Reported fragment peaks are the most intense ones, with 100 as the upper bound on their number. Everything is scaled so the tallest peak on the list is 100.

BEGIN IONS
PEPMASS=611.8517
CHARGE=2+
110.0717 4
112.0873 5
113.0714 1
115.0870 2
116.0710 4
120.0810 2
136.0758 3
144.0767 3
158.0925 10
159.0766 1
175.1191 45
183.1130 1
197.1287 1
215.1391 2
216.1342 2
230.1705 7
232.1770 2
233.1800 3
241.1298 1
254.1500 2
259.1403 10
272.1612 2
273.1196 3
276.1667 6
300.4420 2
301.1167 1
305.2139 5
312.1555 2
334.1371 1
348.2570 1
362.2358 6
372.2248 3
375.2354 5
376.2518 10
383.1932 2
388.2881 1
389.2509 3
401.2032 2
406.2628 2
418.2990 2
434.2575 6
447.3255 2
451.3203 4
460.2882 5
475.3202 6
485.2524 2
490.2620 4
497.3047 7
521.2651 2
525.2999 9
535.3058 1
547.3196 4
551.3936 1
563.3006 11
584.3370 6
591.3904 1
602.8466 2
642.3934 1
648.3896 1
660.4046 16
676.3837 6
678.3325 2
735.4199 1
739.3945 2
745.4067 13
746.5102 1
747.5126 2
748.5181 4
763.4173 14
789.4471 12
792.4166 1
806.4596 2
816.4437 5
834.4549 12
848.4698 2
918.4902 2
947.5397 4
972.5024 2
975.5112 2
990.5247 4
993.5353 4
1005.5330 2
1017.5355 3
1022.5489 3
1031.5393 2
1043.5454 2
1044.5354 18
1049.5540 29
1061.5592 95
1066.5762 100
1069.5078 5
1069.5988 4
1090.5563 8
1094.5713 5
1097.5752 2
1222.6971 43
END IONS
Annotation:
- immonium R-NH3, 112.0873
- y(1)-NH3+, 158.0925
- y(1)+, 175.1191
- int(LSA-H2O), 254.1500
- y(2)-NH3+, 259.1403
- int(LSA), 272.1612
- y(2)+, 276.1667
- whole tag, 305.2139
- y(3)-NH3+, 372.2248
- y(3)+, 389.2509
- int(ELSA), 401.2032
- a(1)+, 406.2628
- b(1)+, 434.2575
- y(4)+, 460.2882
- a(2)+, 535.3058
- y(5)+, 547.3196
- b(2)+, 563.3006
- precursor-H2O++, 602.8466
- y(6)-H2O+, 642.3934
- a(3)+, 648.3896
- y(6)+, 660.4046
- b(3)+, 676.3837
- a(4)+, 735.4199
- b(4)-H2O+, 745.4067
- b(4)+, 763.4173
- y(7)+, 789.4471
- a(5)+, 806.4596
- b(5)-H2O+, 816.4437
- b(5)+, 834.4549
- b(6)+, 947.5397
- precursor+, 1222.6971
Rank 1: (+304.21)-EELSALTR 0.99
Matched intensity: 37%
Bond coverage: 7 of 7
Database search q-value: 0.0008
Protein: Synemin (SYNM, O15061)
Organism: Homo sapiens
Observed mass: 1221.689 Da

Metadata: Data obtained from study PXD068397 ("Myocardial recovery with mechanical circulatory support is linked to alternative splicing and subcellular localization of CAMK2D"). The sample was sourced from Homo sapiens. Protein digestion was performed with trypsin. Instrument of acquisition: Q Exactive HF-X. Multiply charged fragments may be listed at their singly charged m/z, since the data were charge-deconvoluted.